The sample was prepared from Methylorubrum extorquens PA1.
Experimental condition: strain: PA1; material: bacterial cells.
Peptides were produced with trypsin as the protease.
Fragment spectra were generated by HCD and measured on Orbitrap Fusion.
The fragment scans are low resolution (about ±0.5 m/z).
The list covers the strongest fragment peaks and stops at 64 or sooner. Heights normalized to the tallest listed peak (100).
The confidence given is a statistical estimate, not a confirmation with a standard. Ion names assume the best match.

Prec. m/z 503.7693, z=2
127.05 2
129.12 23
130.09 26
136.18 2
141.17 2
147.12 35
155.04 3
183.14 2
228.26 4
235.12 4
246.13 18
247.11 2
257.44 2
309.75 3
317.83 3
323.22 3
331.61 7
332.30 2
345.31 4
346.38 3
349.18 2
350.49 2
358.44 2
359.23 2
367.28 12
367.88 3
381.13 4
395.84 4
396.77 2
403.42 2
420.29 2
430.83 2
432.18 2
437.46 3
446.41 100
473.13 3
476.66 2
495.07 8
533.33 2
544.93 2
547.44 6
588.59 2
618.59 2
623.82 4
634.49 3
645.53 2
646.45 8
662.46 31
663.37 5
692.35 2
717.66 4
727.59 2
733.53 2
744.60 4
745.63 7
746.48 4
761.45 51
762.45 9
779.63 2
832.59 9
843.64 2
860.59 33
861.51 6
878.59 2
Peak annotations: y1 at 147.12, y2 at 246.13, y3 at 345.31, y6 at 744.60, y7++ at 446.41, b5 at 662.46, b6 at 761.45, b7 at 860.59, y1-H2O at 129.12, y1-NH3 at 130.09, y2-H2O at 228.26, a2 at 235.12, a7 at 832.59, b5 isotope at 663.37, b6 isotope at 762.45, b7 isotope at 861.51
Peptide call: DFRNEVVK
Confidence: 99%
Calculated mass: 1005.5243 Da | Explained intensity: 71% | Backbone bonds with an ion: 5 of 7 | Protein match: PrkA family serine protein kinase (BK022_07615, A0A1S1P685) | Taxon: Methylorubrum extorquens | Observed mass: 1005.524 Da